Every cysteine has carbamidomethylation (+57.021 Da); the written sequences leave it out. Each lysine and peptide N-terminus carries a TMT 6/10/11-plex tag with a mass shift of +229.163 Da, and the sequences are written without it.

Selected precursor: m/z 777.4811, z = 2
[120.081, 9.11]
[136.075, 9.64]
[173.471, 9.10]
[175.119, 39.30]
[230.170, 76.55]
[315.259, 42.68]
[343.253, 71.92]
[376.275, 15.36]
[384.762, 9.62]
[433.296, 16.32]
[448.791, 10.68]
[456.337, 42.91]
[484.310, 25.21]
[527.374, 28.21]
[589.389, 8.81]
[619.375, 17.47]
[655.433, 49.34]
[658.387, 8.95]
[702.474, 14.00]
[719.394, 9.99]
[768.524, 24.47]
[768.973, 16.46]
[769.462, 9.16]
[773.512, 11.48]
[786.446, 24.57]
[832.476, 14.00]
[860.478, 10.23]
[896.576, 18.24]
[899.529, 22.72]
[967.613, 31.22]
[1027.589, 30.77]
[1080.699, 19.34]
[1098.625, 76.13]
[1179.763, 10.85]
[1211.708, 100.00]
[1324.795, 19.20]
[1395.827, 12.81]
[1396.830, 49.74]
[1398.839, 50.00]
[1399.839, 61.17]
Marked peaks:
m/z 175.119: y1
m/z 230.170: tag ion
m/z 315.259: a1
m/z 343.253: b1
m/z 456.337: b2
m/z 527.374: b3
m/z 655.433: b4
m/z 658.387: y6
m/z 768.524: b5
m/z 768.973: precursor-NH3^2+
m/z 786.446: y7
m/z 896.576: b6
m/z 899.529: y8
m/z 967.613: b7
m/z 1027.589: y9
m/z 1080.699: b8
m/z 1098.625: y10
m/z 1179.763: b9
m/z 1211.708: y11
Putative peptide: IIAQIQAIVAER [99%]
PTMs: only the fixed ones; Elemental formula: C67[13C]4H125N18[15N]O19; Calculated monoisotopic mass: 1552.9504 Da; Explained intensity: 65%; Bond coverage: 10 of 11; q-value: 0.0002; Protein's organism: Chaetomium thermophilum; Residues the ladder does not order: A10-E11
Likely also present: VLFIASNDAFVM[+15.9949]SAWGK, charge 3, m/z 777.42; its peaks: y1 376.275, y2 433.296, b3 589.389, y3 619.375, b4 702.474, b5 773.512

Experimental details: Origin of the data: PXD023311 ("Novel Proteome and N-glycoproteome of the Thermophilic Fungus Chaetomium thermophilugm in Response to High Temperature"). The sample is from Thermochaetoides thermophila. Sample conditions: strain: CGMCC 3.17990; material: mycelium; medium: CCM medium; time: 3 days growth; temperature: 30, 50 and 55 °C mixed in one TMT set; fraction: 9. The digesting enzyme was trypsin. Tandem mass spectra were obtained on Q Exactive Plus by means of HCD fragmentation.